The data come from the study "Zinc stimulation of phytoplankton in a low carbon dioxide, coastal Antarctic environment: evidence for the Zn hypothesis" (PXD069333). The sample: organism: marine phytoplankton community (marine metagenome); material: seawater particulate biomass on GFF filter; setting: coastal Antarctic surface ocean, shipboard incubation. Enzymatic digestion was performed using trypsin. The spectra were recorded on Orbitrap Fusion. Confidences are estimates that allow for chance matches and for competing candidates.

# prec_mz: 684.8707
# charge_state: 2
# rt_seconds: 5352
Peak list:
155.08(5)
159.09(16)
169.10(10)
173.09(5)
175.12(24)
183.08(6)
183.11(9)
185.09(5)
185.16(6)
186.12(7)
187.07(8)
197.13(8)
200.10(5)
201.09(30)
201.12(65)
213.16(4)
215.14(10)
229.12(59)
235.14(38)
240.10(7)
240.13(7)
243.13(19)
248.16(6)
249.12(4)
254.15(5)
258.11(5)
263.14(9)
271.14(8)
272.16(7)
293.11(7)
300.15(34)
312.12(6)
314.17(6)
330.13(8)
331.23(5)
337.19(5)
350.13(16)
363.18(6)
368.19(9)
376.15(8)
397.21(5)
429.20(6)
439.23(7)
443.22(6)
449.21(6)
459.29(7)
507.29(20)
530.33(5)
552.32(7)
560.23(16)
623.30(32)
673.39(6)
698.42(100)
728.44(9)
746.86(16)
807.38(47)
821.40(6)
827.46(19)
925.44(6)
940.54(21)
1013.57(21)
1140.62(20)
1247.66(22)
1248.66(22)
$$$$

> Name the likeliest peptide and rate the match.
VEAELEPAAQALK
Est. probability: 0.99
Close rivals: n/a

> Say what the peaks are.
m/z 698.42: y7
m/z 201.12: a2
m/z 229.12: b2
m/z 300.15: b3
m/z 940.54: y9
m/z 1140.62: y11
m/z 827.46: y8
m/z 368.19: internal-PAAQ
m/z 330.13: internal-EAE
m/z 271.14: internal-AAQ
m/z 240.13: internal-PAA
m/z 459.29: y4
m/z 272.16: a3
m/z 312.12: internal-EAE-H2O
m/z 314.17: internal-AEL
m/z 821.40: b8-H2O
m/z 429.20: b4
m/z 331.23: y3
m/z 530.33: y5

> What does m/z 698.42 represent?
The annotation at m/z 698.42 is y7, which stands for the last 7 residues (PAAQALK), charge 1+.

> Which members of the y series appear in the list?
y3, y4, y5, y7, y8, y9 and y11.

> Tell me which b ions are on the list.
b2, b3 and b4.